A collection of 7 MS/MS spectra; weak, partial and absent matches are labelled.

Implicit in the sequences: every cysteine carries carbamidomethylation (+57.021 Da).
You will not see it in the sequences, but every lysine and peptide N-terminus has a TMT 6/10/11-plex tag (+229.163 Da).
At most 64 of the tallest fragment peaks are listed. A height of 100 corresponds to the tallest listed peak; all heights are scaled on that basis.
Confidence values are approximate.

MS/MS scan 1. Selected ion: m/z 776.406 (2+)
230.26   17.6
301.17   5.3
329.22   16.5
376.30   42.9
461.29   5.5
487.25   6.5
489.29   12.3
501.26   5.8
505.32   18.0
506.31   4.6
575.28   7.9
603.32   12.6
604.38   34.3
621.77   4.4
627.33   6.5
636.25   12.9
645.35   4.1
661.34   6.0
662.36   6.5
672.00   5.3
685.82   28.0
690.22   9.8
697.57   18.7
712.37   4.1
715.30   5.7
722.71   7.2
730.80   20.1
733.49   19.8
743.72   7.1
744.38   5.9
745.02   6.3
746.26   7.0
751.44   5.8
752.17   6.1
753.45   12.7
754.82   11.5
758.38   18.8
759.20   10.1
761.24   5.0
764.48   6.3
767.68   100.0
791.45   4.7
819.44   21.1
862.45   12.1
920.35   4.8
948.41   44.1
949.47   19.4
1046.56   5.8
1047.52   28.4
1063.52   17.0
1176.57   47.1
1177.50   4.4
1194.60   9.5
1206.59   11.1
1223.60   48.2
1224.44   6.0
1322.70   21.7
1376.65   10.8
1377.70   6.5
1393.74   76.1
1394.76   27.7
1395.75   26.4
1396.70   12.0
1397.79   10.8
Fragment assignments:
y(1)+: 376.30
y(2)+: 505.32
y(3)+: 604.38
y(4)+: 733.49
y(5)+: 862.45
y(6)+: 949.47
y(7)+: 1063.52
y(8)+: 1223.60
b(1)+: 329.22
b(2)+: 489.29
b(3)+: 603.32
b(4)+: 690.22
b(5)+: 819.44
b(6)+: 948.41
b(7)+: 1047.52
b(8)+: 1176.57
y(2)-H2O+: 487.25
y(7)-NH3+: 1046.56
y(8)-NH3+: 1206.59
a(1)+: 301.17
a(2)+: 461.29
a(3)+: 575.28
a(4)+: 662.36
a(5)+: 791.45
a(6)+: 920.35
p-H2O++: 767.68
y(2)+ isotope: 506.31
b(8)+ isotope: 1177.50
y(8)+ isotope: 1224.44
Suggested sequence: VCNSEEVEK (confidence 0.99)
PTMs: only the fixed ones
From protein: D-beta-hydroxybutyrate dehydrogenase, mitochondrial (Bdh1, P29147)
Residues: 114-122
Order not fixed by the main ion series: none

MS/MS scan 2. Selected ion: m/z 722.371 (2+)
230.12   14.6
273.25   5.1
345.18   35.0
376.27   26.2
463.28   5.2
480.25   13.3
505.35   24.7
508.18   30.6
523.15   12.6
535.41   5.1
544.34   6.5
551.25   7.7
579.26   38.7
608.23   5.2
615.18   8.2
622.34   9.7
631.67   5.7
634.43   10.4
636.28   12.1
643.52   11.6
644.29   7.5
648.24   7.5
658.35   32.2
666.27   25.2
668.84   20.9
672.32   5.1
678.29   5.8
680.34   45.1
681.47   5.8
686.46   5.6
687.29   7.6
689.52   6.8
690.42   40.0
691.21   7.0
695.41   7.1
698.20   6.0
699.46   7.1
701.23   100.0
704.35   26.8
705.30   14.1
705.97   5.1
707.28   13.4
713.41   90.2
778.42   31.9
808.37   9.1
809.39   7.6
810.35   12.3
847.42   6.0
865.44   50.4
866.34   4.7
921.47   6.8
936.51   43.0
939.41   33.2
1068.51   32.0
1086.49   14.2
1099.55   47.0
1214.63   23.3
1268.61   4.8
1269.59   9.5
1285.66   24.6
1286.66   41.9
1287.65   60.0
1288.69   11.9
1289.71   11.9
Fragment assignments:
y(1)+: 376.27
y(2)+: 505.35
y(3)+: 634.43
y(5)+: 778.42
y(6)+: 865.44
y(7)+: 936.51
y(8)+: 1099.55
b(1)+: 345.18
b(2)+: 508.18
b(3)+: 579.26
b(4)+: 666.27
b(6)+: 810.35
b(7)+: 939.41
b(8)+: 1068.51
y(4)-NH3+: 704.35
y(6)-H2O+: 847.42
b(4)-H2O+: 648.24
b(7)-H2O+: 921.47
a(2)+: 480.25
a(3)+: 551.25
a(5)+: 695.41
p-H2O++: 713.41
y(6)+ isotope: 866.34
Suggested sequence: DYASGSEEK (confidence 0.99)
PTMs: only the fixed ones
From protein: Ceruloplasmin (Cp, P13635)
Residues: 34-42
Order not fixed by the main ion series: G5-S6

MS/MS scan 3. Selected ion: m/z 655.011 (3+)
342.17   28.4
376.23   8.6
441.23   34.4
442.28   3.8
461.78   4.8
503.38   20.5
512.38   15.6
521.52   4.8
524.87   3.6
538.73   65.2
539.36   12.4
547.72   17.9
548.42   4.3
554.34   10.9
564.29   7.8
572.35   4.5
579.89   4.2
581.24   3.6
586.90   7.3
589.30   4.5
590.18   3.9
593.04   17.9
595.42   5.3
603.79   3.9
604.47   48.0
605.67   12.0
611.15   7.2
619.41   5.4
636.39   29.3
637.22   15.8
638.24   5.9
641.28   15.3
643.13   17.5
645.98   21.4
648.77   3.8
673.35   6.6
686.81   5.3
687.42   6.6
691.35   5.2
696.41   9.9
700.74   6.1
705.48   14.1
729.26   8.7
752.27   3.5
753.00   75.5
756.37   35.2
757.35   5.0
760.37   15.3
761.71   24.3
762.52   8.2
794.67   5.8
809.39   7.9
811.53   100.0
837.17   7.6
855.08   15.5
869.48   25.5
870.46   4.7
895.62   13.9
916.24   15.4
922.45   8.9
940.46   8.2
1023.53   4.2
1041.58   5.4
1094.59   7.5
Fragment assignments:
y(3)+: 342.17
y(4)+: 441.23
y(5)+: 554.34
y(6)+: 641.28
y(7)+: 756.37
y(8)+: 869.48
y(9)+: 940.46
y(10)+: 1041.58
b(5)+: 809.39
b(6)+: 922.45
b(7)+: 1023.53
b(8)+: 1094.59
b(8)++: 547.72
b(9)++: 604.47
b(11)++: 705.48
b(13)++: 811.53
b(14)++: 855.08
b(8)-H2O++: 538.73
b(11)-H2O++: 696.41
b(12)-H2O++: 753.00
b(15)-H2O++: 895.62
y(10)-H2O++ or b(7)++: 512.38
y(4)+ isotope: 442.28
y(7)+ isotope: 757.35
y(8)+ isotope: 870.46
Suggested sequence: TYADELTAIDSIVSVH (confidence 0.99)
PTMs: only the fixed ones
Order not fixed by the main ion series: T1-E5, V15-H16

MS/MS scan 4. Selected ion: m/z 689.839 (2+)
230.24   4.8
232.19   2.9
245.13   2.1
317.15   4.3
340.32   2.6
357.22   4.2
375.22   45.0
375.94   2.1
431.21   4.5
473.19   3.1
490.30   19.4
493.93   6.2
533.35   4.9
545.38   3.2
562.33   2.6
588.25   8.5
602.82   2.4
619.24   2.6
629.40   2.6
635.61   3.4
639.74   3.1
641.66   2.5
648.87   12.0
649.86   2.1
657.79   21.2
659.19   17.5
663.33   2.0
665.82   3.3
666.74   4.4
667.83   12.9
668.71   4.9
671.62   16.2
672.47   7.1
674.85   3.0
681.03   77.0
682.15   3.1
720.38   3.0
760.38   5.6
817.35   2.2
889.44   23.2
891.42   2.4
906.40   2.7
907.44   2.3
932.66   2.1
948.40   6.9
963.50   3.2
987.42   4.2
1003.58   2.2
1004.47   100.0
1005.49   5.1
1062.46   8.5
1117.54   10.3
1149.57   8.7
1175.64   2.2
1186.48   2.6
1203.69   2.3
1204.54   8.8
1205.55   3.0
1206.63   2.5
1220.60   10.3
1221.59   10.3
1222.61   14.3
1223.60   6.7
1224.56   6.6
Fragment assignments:
y(3)+: 375.22
y(4)+: 490.30
y(5)+: 619.24
y(6)+: 720.38
y(8)+: 891.42
y(9)+: 948.40
y(10)+: 1062.46
b(1)+: 317.15
b(2)+: 431.21
b(4)+: 545.38
b(5)+: 659.19
b(6)+: 760.38
b(7)+: 889.44
b(8)+: 1004.47
b(9)+: 1117.54
b(10)+: 1204.54
y(2)-NH3+: 245.13
y(3)-H2O+: 357.22
y(4)-NH3+: 473.19
y(7)-NH3+: 817.35
b(8)-NH3+: 987.42
b(10)-H2O+: 1186.48
p-H2O++: 681.03
b(8)+ isotope: 1005.49
b(10)+ isotope: 1205.55
Suggested sequence: SNGGNTEDLSR (confidence 0.99)
PTMs: only the fixed ones
From protein: Xanthine dehydrogenase/oxidase (Xdh, P22985)
Residues: 865-875
Order not fixed by the main ion series: none

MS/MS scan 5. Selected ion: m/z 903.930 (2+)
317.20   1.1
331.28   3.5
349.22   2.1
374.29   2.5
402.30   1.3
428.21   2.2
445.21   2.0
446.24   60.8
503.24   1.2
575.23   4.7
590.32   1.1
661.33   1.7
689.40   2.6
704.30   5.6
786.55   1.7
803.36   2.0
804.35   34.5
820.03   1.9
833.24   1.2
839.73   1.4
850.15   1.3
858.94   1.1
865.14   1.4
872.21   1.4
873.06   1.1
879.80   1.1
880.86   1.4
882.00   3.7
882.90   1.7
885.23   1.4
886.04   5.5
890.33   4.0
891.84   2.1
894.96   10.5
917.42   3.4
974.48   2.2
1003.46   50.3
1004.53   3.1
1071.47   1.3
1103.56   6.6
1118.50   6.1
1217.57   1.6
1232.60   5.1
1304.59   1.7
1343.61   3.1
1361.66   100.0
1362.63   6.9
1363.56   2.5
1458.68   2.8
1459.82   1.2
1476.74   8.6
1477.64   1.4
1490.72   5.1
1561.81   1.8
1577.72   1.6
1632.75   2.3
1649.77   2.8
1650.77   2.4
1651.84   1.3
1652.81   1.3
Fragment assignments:
y(3)+: 317.20
y(5)+: 575.23
y(6)+: 704.30
y(8)+: 890.33
y(9)+: 1003.46
y(10)+: 1118.50
y(13)+: 1361.66
y(14)+: 1476.74
b(1)+: 331.28
b(4)+: 590.32
b(5)+: 689.40
b(6)+: 804.35
b(7)+: 917.42
b(8)+: 974.48
b(9)+: 1103.56
b(10)+: 1232.60
b(12)+: 1490.72
b(14)+: 1632.75
y(14)-H2O+: 1458.68
y(4)+ or b(2)+: 446.24
p-H2O++: 894.96
y(9)+ isotope: 1004.53
y(13)+ isotope: 1362.63
y(14)-H2O+ isotope: 1459.82
y(14)+ isotope: 1477.64
Suggested sequence: TN(deam)GSVDLGEEEEAAR (confidence 0.75)

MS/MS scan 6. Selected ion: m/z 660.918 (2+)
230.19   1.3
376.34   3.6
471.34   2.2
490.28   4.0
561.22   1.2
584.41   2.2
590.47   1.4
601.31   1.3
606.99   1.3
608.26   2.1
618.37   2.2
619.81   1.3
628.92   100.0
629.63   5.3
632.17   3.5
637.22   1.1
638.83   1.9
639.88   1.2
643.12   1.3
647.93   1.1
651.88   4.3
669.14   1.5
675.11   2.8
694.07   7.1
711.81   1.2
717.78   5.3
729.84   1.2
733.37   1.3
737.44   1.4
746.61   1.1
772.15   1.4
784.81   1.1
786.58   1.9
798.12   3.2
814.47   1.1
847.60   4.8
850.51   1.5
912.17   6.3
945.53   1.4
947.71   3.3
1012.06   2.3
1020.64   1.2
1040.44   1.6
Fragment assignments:
y(1)+: 376.34
y(3)+: 590.47
b(4)+: 584.41
p-H2O++: 651.88
Suggested sequence: AGLLM(ox)TLK (confidence 0.80)

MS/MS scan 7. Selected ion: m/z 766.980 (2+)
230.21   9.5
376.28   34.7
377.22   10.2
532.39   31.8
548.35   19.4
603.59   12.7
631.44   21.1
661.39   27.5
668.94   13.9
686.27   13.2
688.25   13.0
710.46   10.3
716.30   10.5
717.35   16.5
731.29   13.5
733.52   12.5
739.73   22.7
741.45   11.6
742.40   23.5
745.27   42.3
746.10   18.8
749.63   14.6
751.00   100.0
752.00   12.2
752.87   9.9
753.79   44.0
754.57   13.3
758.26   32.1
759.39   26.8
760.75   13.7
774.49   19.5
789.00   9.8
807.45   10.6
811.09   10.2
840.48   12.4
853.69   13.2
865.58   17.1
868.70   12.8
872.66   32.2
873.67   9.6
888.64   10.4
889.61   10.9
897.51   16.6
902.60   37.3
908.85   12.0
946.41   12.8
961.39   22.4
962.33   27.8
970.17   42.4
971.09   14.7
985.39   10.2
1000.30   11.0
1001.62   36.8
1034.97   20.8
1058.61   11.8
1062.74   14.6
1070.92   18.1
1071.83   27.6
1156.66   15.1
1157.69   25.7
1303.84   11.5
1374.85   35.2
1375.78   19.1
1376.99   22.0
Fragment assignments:
y(1)+: 376.28
y(3)+: 532.39
y(4)+: 631.44
y(6)+: 872.66
y(9)+: 1156.66
b(1)+: 377.22
b(3)+: 548.35
b(4)+: 661.39
b(5)+: 774.49
b(6)+: 902.60
b(7)+: 1001.62
b(8)+: 1058.61
b(9)+: 1157.69
p-H2O++: 758.26
y(6)+ isotope: 873.67
Suggested sequence: FGNILQVGVK (confidence 0.99)
PTMs: only the fixed ones
Order not fixed by the main ion series: G2-N3

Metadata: The biological material was derived from Rattus norvegicus. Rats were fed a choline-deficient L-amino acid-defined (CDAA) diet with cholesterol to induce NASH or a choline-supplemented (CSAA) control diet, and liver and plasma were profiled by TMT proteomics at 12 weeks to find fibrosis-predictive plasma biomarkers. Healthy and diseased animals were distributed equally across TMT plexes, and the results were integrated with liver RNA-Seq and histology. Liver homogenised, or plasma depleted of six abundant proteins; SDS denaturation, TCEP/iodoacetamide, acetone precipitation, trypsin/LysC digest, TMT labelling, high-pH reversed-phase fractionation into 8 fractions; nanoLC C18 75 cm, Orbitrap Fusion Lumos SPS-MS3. The sample: strain: Han Wistar (RjHan:WI); time: 12 weeks on diet; diet: CDAA and CSAA animals mixed in one TMT plex. Digest: trypsin. Acquired on Orbitrap Fusion Lumos with CID. Fragment masses are of low resolution, good to about 0.5 m/z.